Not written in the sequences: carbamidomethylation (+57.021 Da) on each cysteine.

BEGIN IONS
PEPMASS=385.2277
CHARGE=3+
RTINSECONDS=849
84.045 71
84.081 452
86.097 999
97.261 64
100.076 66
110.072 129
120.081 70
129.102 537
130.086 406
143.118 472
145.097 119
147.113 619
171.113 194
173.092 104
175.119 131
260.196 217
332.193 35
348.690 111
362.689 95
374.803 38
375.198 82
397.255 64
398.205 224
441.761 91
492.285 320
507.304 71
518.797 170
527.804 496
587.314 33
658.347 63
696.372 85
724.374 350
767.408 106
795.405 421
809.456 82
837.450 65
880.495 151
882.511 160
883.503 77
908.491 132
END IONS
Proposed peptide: VATSLREHIK
Estimated probability: 0.99
Other contenders: n/a
PTMs: none
Precursor mass error: -0.2 ppm
Bonds covered: 6 of 9
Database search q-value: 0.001
Peak identities: imm E-18 = 84.045, imm K-17 = 84.081, imm L/I = 86.097, imm H = 110.072, y1-18 = 129.102, y1-17 = 130.086, a2 = 143.118, internal AT-28 = 145.097, y1 = 147.113, b2 = 171.113, internal AT = 173.092, y2 = 260.196, y3 = 397.255, y7^2 = 441.761, y8^2 = 492.285, y9-18^2 = 518.797, y9^2 = 527.804, y7 = 882.511

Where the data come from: Digest: trypsin. The experiment used HCD for fragmentation.